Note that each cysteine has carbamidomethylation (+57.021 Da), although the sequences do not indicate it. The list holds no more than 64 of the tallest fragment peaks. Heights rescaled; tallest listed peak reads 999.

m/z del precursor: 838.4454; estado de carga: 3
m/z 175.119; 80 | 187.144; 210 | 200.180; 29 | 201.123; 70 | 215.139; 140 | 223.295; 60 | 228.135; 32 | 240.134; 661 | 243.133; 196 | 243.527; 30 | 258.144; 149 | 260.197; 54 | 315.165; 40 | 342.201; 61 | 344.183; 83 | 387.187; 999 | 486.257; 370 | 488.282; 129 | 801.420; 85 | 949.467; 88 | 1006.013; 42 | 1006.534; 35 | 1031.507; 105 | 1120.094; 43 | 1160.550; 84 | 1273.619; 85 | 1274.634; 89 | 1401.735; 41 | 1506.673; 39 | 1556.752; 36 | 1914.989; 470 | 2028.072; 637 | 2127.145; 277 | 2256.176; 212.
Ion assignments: y1 = 175.119; SI internal = 201.123; IE-CO internal = 215.139; LN internal = 228.135; b2-H2O = 240.134; IE internal = 243.133; b2 = 258.144; LNS internal = 315.165; IEV internal = 342.201; b3 = 387.187; b4 = 486.257; y4 = 488.282; y18-NH3++ = 1006.013; y9 = 1031.507; y20-NH3++ = 1120.094; y10 = 1160.550; y12 = 1401.735; y17 = 1914.989; y18 = 2028.072; y19 = 2127.145; y20 = 2256.176
Potential peptides: {"[Carbamyl]-TIEVLNSIAQKIEGNEKDELAR": 0.40}
Measured neutral mass: 2512.314 Da

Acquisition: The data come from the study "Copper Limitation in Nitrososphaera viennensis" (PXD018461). Sample organism: Nitrososphaera viennensis EN76. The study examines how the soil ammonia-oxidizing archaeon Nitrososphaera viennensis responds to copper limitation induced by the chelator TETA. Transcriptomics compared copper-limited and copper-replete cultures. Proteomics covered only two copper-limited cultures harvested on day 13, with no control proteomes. Experimental condition: strain: EN76; material: cells; treatment: copper limitation (TETA chelator); time: 13 days; extract: TRIzol protein extract. Cleavage enzyme: trypsin. Instrument: Q Exactive Plus. Peaks come from MaxQuant's processed lists, in which most multiply charged fragments are given as 1+.